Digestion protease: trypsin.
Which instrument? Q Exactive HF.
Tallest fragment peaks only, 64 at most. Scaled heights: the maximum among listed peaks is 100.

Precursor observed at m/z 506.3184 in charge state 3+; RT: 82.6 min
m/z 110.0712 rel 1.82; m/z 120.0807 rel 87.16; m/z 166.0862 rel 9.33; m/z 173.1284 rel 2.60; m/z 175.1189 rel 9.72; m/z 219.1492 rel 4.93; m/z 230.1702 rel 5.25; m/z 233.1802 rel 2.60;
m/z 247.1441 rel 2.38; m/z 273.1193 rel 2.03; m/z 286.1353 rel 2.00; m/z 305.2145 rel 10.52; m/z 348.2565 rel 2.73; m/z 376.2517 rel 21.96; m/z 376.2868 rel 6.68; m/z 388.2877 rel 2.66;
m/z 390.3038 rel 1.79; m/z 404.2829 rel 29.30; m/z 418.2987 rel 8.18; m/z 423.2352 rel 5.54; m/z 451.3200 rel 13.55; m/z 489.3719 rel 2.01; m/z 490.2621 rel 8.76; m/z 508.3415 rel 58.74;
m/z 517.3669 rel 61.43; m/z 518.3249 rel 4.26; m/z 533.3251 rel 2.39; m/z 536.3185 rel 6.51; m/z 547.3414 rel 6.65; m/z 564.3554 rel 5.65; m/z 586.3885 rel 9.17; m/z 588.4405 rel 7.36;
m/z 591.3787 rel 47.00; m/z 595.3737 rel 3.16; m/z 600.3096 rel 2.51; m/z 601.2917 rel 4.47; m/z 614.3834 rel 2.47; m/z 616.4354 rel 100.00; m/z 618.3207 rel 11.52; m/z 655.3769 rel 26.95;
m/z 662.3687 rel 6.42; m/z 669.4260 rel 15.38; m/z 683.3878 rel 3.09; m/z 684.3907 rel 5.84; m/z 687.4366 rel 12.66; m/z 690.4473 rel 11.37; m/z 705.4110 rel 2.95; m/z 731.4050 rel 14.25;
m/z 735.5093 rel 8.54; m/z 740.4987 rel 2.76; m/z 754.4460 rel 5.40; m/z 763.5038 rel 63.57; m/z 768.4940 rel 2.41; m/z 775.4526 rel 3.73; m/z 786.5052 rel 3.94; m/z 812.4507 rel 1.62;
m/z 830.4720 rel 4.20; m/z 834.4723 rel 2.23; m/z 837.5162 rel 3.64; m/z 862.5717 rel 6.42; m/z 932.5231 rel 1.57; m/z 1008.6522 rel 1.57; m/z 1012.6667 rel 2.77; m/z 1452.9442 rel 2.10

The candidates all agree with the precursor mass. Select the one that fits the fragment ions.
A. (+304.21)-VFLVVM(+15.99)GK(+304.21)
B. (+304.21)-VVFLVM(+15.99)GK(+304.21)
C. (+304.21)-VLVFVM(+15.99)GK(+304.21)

It is C, (+304.21)-VLVFVM(+15.99)GK(+304.21). Match counts for b and y ions: 7 for A, 7 for B and 9 for C.

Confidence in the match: 99%
Marked peaks: 120.0807 is immonium F; 219.1492 is internal VF-CO; 247.1441 is internal VF; 305.2145 is tag ion; 376.2868 is a1; 404.2829 is b1; 451.3200 is y1; 489.3719 is a2; 508.3415 is y2; 517.3669 is b2; 588.4405 is a3; 591.3787 is y3-CH4SO; 616.4354 is b3; 655.3769 is y3; 690.4473 is y4-CH4SO; 735.5093 is a4; 754.4460 is y4; 763.5038 is b4; 837.5162 is y5-CH4SO; 862.5717 is b5